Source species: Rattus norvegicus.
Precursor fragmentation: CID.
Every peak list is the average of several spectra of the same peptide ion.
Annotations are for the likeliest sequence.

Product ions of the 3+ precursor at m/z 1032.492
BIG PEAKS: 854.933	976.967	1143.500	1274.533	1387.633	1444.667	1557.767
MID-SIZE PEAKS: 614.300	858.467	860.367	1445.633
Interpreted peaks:
m/z 614.300: y4
m/z 860.367: y6 +MD
m/z 1143.500: y8 +PW
m/z 1274.533: y9 +M
m/z 1387.633: y10 +L
m/z 1444.667: y11 +G
m/z 1557.767: y12 +L
Putative IDs:
#1 TNPVNIEGNAETAQVLGLMPWMDYEFR	90%
Modified residues: none
Formula: C137H207N35O43S2
Monoisotopic mass: 3094.4528 Da
Explained intensity: 78%
Bonds covered: 7 of 26
Protein match: Contactin-2 (Cntn2, P22063)
Location: 660-686
Protein's organism: Rattus norvegicus
Residues whose order the peaks leave open: T1-V15, P20-W21, M22-D23, Y24-R27